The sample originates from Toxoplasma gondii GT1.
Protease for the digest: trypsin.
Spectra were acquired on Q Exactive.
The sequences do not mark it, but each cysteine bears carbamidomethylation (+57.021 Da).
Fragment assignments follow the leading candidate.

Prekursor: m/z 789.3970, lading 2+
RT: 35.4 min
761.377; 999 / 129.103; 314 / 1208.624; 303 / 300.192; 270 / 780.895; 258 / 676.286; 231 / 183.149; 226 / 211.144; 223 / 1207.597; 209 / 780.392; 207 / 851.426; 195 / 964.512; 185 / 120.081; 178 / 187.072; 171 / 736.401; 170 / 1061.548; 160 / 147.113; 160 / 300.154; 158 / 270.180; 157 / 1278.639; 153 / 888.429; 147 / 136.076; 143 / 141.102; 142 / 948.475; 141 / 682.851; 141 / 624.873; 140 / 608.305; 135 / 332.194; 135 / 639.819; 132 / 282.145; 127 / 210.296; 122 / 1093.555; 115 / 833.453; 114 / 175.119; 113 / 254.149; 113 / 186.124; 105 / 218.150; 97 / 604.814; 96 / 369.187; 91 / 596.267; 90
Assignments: 147.113 y1, 218.150 y2, 332.194 y3, 608.305 y5, 736.401 y6, 851.426 y7, 964.512 y8, 1093.555 y9, 1207.597 y10, 1278.639 y11, 639.819 y11²⁺, 187.072 b2, 300.154 b3, 129.103 y1-H2O, 282.145 b3-H2O, 596.267 b6-H2O, 780.392 precursor-H2O²⁺, 120.081 imm. F, 780.895 precursor-H2O²⁺+i
Best hit: EGIANELDKFENAK, confident, 99%
Modified residues: none
Elemental formula: C68H108N18O25
Share of listed intensity explained: 43%
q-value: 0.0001
Organism: Toxoplasma gondii
Measured neutral mass: 1576.779 Da
Order not shown by the fragments: E1-G2, F10-E11